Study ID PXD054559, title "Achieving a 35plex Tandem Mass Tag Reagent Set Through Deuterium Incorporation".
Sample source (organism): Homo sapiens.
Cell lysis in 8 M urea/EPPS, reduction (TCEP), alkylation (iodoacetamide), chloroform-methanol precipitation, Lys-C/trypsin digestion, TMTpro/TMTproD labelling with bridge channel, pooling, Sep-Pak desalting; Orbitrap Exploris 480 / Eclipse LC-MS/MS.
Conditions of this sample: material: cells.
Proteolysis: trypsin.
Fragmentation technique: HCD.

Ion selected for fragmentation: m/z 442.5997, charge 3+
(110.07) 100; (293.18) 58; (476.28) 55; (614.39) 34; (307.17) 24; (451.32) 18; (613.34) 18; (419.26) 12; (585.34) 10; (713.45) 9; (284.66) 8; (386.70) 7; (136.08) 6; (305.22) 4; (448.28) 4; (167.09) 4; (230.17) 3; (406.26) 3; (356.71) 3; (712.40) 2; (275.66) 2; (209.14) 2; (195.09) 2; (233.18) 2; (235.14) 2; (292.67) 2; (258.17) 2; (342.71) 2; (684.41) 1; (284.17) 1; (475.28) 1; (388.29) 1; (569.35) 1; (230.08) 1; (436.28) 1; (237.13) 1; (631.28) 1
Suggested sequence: NWRRVYK(+304.21)
ID confidence: more likely than not, 75%
Neutral mass: 1324.777 Da
Assigned peaks:
Y immonium	136.08
tag ion	305.22
b4^2+	307.17
b5^2+	356.71
y1	451.32
a4	585.34
b4	613.34
y2	614.39
a5	684.41
b5	712.40
y3	713.45